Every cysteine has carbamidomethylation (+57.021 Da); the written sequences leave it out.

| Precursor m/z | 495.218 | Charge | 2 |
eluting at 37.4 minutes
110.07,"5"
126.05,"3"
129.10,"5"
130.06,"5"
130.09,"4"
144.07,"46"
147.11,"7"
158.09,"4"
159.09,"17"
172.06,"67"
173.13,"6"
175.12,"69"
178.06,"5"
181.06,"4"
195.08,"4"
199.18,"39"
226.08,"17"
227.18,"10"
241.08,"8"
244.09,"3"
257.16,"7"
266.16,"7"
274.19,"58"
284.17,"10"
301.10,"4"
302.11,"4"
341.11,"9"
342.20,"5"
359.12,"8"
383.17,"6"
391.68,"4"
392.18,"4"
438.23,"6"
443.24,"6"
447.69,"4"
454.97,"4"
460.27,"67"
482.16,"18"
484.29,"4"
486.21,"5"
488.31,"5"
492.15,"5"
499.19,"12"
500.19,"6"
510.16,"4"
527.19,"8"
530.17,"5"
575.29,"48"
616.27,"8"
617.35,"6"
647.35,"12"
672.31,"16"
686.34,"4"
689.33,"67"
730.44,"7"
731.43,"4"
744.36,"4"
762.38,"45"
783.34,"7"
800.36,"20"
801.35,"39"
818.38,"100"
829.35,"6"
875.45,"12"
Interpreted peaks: 175.12 -> y1, 274.19 -> y2, 460.27 -> y3, 575.29 -> y4, 689.33 -> y5, 818.38 -> y6, 172.06 -> b1, 301.10 -> b2, 530.17 -> b4, 158.09 -> y1-NH3, 257.16 -> y2-NH3, 443.24 -> y3-NH3, 672.31 -> y5-NH3, 800.36 -> y6-H2O, 801.35 -> y6-NH3, 144.07 -> a1, 486.21 -> parent-H2O^2, 226.08 -> internal EN-H2O, 244.09 -> internal EN, 302.11 -> internal DW, 341.11 -> internal END-H2O, 359.12 -> internal END, 159.09 -> imm(W)
Suggested sequence: (ac)-EENDWVR (confident)
Chemical formula: C42H60N12O16; Calculated monoisotopic mass: 988.4250 Da; Intensity explained: 68%; Backbone bonds with an ion: 6 of 6; Precursor neutral mass: 988.421 Da; Order not shown by the fragments: none

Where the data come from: Sample: Homo sapiens. Fragmentation: HCD.